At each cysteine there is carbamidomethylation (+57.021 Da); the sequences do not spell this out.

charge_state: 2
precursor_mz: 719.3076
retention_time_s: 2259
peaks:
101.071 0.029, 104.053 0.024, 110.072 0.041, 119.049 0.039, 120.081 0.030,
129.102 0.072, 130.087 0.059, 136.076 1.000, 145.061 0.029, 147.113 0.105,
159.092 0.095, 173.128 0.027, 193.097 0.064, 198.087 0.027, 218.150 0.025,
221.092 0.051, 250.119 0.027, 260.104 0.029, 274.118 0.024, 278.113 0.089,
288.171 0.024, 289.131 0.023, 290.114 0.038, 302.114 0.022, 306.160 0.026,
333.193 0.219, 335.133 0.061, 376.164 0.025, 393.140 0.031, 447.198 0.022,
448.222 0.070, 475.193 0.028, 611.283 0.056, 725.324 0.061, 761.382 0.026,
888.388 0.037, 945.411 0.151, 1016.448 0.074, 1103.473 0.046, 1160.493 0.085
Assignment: GGYGSAGYNYDWK
Estimated confidence: firm, 99%
Modifications: none
Matched intensity: 86%
Ion assignments: y1-H2O = 129.102 | y1-NH3 = 130.087 | Imm-Y = 136.076 | GS internal = 145.061 | y1 = 147.113 | Imm-W = 159.092 | GY-CO internal = 193.097 | GY internal = 221.092 | a3 = 250.119 | b3-H2O = 260.104 | DW-CO internal = 274.118 | b3 = 278.113 | DW internal = 302.114 | y2 = 333.193 | b4 = 335.133 | NYD internal = 393.140 | y3 = 448.222 | b6-H2O = 475.193 | y4 = 611.283 | y5 = 725.324 | y6 = 888.388 | y7 = 945.411 | y8 = 1016.448 | y9 = 1103.473 | y10 = 1160.493

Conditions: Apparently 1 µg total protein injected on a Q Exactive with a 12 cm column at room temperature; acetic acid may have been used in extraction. Proteins were subjected to digestion with trypsin. Fragmentation by HCD.